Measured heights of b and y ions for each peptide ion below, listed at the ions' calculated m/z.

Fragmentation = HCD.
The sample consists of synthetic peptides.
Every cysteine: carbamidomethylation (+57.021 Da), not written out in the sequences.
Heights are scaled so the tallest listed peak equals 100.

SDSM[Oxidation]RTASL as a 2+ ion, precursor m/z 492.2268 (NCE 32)
896.414 11 <y8>;
852.352 35 <b8>;
781.387 83 <y7>;
765.320 64 <b7>;
694.355 13 <y6>;
694.282 10 <b6>;
593.235 9 <b5>;
547.320 28 <y5>;
426.679 6 <b8(2+)>;
391.197 4 <y7(2+)>;
383.163 9 <b7(2+)>;
347.645 6 <b6(2+)>;
290.171 3 <y3>;
290.098 10 <b3>;
219.134 100 <y2>;
203.066 60 <b2>;
132.102 65 <y1>

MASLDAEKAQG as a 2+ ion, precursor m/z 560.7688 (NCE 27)
989.490 20 <y10>;
918.453 88 <y9>;
917.440 18 <b9>;
831.421 30 <y8>;
718.337 100 <y7>;
603.310 42 <y6>;
532.273 19 <y5>;
523.253 10 <b10(2+)>;
518.228 8 <b5>;
459.730 8 <y9(2+)>;
403.230 14 <y4>;
290.117 38 <b3>;
275.135 5 <y3>;
204.098 6 <y2>;
203.085 63 <b2>

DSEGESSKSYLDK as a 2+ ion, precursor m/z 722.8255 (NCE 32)
1298.538 26 <b12>;
1242.585 19 <y11>;
1183.511 23 <b11>;
1113.542 100 <y10>;
1056.521 36 <y9>;
927.478 90 <y8>;
840.446 37 <y7>;
753.414 16 <y6>;
665.312 51 <y12(2+)>;
625.319 40 <y5>;
621.796 62 <y11(2+)>;
557.275 71 <y10(2+)>;
538.287 14 <y4>;
464.243 22 <y8(2+)>;
389.130 25 <b4>;
375.224 35 <y3>;
262.140 95 <y2>;
203.066 46 <b2>;
147.113 54 <y1>

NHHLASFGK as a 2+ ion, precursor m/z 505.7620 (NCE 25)
896.474 1 <y8>;
864.411 5 <b8>;
807.390 3 <b7>;
759.415 100 <y7>;
660.321 4 <b6>;
622.356 28 <y6>;
573.289 7 <b5>;
509.272 19 <y5>;
502.252 9 <b4>;
448.741 34 <y8(2+)>;
438.235 10 <y4>;
432.709 2 <b8(2+)>;
389.168 13 <b3>;
380.211 12 <y7(2+)>;
351.203 6 <y3>;
330.664 1 <b6(2+)>;
252.109 95 <b2>;
204.134 15 <y2>;
147.113 11 <y1>

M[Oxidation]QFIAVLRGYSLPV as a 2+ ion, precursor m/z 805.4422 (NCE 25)
1395.745 42 <b12>;
1334.783 8 <y12>;
1282.661 5 <b11>;
1195.629 4 <b10>;
1187.715 10 <y11>;
1074.631 18 <y10>;
1032.566 1 <b9>;
1003.594 7 <y9>;
975.544 3 <b8>;
904.525 7 <y8>;
819.443 1 <b7>;
791.441 4 <y7>;
746.903 2 <b13(2+)>;
706.359 3 <b6>;
698.376 5 <b12(2+)>;
641.834 13 <b11(2+)>;
635.340 1 <y6>;
607.291 4 <b5>;
598.318 3 <b10(2+)>;
536.254 7 <b4>;
516.787 1 <b9(2+)>;
488.276 1 <b8(2+)>;
423.170 18 <b3>;
415.255 1 <y4>;
328.223 5 <y3>;
276.101 16 <b2>;
215.139 100 <y2>

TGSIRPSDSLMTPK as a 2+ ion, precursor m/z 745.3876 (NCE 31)
1246.610 48 <b12>;
1145.562 25 <b11>;
1131.583 1 <y10>;
1014.521 25 <b10>;
975.482 6 <y9>;
901.437 10 <b9>;
814.405 20 <b8>;
699.378 1 <b7>;
694.864 1 <y13(2+)>;
676.370 7 <y6>;
672.335 1 <b13(2+)>;
666.353 1 <y12(2+)>;
623.808 4 <b12(2+)>;
573.285 3 <b11(2+)>;
515.294 9 <b5>;
507.764 4 <b10(2+)>;
476.254 2 <y4>;
451.222 11 <b9(2+)>;
345.213 16 <y3>;
246.108 1 <b3>;
244.166 100 <y2>;
159.076 1 <b2>;
147.113 12 <y1>

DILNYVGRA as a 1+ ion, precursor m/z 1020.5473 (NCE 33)
931.500 18 <b8>;
905.520 100 <y8>;
792.436 7 <y7>;
775.398 4 <b7>;
718.377 6 <b6>;
679.352 6 <y6>;
619.309 47 <b5>;
565.309 13 <y5>;
456.245 54 <b4>;
402.246 9 <y4>;
342.202 30 <b3>;
303.178 13 <y3>;
246.156 5 <y2>;
229.118 33 <b2>

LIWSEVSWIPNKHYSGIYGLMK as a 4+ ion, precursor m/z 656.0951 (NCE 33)
1507.773 14 <y13>;
1168.582 12 <y10>;
1105.059 12 <y19(2+)>;
1061.543 12 <y18(2+)>;
1031.523 15 <y9>;
997.022 12 <y17(2+)>;
947.488 34 <y16(2+)>;
868.460 14 <y8>;
810.932 24 <y14(2+)>;
781.428 8 <y7>;
754.390 100 <y13(2+)>;
737.042 6 <y19(3+)>;
705.864 7 <y12(2+)>;
648.842 5 <y11(2+)>;
629.329 9 <b5>;
611.322 15 <y5>;
585.307 9 <b14(3+)>;
584.795 8 <y10(2+)>;
500.287 3 <b4>;
448.259 9 <y4>;
391.237 4 <y3>;
278.153 15 <y2>;
227.175 34 <b2>;
147.113 22 <y1>